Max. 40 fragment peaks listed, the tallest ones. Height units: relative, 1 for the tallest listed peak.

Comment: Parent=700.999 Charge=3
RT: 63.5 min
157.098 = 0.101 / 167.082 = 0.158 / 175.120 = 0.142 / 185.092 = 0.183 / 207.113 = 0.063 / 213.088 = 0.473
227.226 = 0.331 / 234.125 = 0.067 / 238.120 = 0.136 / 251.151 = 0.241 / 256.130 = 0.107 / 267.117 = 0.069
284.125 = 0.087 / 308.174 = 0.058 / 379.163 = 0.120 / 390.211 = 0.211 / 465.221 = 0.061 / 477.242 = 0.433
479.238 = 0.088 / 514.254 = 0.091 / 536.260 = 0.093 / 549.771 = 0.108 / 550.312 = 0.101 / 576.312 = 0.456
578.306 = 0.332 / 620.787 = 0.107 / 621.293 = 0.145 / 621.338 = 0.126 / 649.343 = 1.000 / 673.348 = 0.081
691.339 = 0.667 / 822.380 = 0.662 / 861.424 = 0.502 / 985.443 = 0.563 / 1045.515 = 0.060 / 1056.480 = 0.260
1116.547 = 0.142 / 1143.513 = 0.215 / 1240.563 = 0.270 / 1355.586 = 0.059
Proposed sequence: LHGGGGVAPDPSAYMDVSGSAR (prob. 0.99)
Modified residues: none | Backbone bonds with an ion: 16 of 21 | Organism: Danio rerio | Neutral mass: 2099.975 Da | Order taken from the database: L1-H2, G19-A21
Fragment assignments: y1 +R 175.120 | y4 +GSA 390.211 | y5 +S 477.242 | y6 +V 576.312 | y7 +D 691.339 | y8 +M 822.380 | y9 +Y 985.443 | y10 +A 1056.480 | y11 +S 1143.513 | y12 +P 1240.563 | y12^2 620.787 | y13 +D 1355.586 | b2 +LH 251.151 | b3 +G 308.174 | b6 +GGG 479.238 | b7 +V 578.306 | b8 +A 649.343 | b10 +PD 861.424 | b12 +PS 1045.515 | b13 +A 1116.547 | b12-18^2 514.254 | b13-18^2 549.771 | a7 550.312 | internal GV 157.098 | internal PS-18 167.082 | internal PS 185.092 | internal PD 213.088 | internal PSA-18 238.120 | internal PSA 256.130 | internal APD 284.125 | y12^2 13C 621.293

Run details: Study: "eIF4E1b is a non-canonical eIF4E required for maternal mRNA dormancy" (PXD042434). Species of origin: Danio rerio. The enzyme used for digestion was trypsin. Fragmentation used: HCD.